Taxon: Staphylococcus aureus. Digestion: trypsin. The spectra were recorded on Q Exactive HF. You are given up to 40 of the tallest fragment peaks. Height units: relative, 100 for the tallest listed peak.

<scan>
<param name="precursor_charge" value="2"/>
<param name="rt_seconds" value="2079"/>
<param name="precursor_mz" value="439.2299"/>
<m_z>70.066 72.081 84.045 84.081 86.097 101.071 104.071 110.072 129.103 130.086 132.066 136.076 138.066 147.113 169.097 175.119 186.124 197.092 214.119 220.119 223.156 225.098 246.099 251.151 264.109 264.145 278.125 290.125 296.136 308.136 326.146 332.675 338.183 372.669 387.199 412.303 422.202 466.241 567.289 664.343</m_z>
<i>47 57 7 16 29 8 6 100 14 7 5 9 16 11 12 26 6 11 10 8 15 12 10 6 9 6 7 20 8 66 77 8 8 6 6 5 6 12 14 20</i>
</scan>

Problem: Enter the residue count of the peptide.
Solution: Peptide length = 7 residues.

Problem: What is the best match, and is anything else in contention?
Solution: VNPTYQR (95%)

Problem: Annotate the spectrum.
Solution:
y1	175.119
y3	466.241
y4	567.289
y5	664.343
y5++	332.675
b2	214.119
b2-NH3	197.092
a2	186.124
imm. P	70.066
imm. V	72.081
imm. Q-NH3	84.045
imm. Q	101.071
imm. Y	136.076

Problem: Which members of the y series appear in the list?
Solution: y1, y3, y4 and y5.